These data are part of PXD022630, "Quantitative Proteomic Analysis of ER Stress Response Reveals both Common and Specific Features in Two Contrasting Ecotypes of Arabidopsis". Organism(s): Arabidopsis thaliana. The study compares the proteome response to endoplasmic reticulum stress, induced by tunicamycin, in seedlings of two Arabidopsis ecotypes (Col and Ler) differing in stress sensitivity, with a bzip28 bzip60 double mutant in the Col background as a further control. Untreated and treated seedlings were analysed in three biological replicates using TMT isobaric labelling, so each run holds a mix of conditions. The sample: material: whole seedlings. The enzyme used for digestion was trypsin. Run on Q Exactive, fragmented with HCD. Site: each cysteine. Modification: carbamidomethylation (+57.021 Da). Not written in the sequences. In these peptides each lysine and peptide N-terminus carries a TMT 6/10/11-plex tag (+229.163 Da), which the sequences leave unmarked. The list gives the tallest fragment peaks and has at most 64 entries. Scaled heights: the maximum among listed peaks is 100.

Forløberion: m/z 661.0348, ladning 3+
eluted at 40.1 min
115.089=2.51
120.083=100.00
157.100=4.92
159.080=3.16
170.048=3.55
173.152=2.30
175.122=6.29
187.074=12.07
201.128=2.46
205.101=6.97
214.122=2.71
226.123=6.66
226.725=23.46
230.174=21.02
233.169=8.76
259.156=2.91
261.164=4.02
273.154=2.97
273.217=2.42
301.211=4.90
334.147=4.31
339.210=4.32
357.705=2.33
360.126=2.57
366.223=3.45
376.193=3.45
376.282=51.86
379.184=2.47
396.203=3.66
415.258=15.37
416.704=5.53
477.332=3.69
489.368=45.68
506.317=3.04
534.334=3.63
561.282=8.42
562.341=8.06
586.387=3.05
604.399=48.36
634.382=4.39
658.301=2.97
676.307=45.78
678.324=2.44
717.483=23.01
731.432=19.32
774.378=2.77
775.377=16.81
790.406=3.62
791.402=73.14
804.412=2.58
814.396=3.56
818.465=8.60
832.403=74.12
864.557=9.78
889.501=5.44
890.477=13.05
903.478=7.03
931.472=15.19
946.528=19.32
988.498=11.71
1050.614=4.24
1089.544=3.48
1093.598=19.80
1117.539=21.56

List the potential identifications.
#1 SEDDVGVGEFLDLK - 0.99

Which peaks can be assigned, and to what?
ion	m/z
immonium F	120.083
int(VG)	157.100
int(GE-CO)	159.080
int(GE)	187.074
int(GVG)	214.122
intact tag	230.174
int(FL-CO)	233.169
int(FL)	261.164
int(GEF)	334.147
int(FLD)	376.193
y1	376.282
y2	489.368
b3	561.282
y3-H2O	586.387
y3	604.399
b4-H2O	658.301
b4	676.307
y4	717.483
b5	775.377
a6	804.412
b6-H2O	814.396
b6	832.403
y5	864.557
a7	903.478
b7	931.472
b8	988.498
y7	1050.614
a9	1089.544
b9	1117.539

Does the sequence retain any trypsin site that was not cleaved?
It has none.